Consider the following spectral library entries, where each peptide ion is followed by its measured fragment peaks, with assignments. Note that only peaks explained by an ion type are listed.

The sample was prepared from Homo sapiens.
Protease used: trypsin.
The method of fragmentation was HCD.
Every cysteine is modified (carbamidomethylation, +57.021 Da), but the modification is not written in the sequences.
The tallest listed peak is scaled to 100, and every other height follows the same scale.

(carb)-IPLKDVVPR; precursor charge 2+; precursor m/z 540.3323
129.1022 58 a1
157.0968 4 b1
175.1192 9 y1
183.1492 38 internal PL-CO
211.1441 24 internal PL
242.1860 8 internal LK
244.1287 2 internal KD
254.1496 4 b2
255.1445 6 y2-NH3
272.1723 9 y2
339.2389 9 a3
348.7054 5 y6-NH3++
357.2186 29 y6++
371.2397 9 y3
413.7609 9 y7++
454.2672 3 internal PLKD
462.2867 100 y8++
470.3083 27 y4
531.8190 3 precursor-NH3++
585.3352 59 y5
652.4020 3 internal PLKDVV
713.4302 67 y6
826.5128 34 y7
906.5397 3 y8-NH3
923.5667 32 y8
Conf.: secure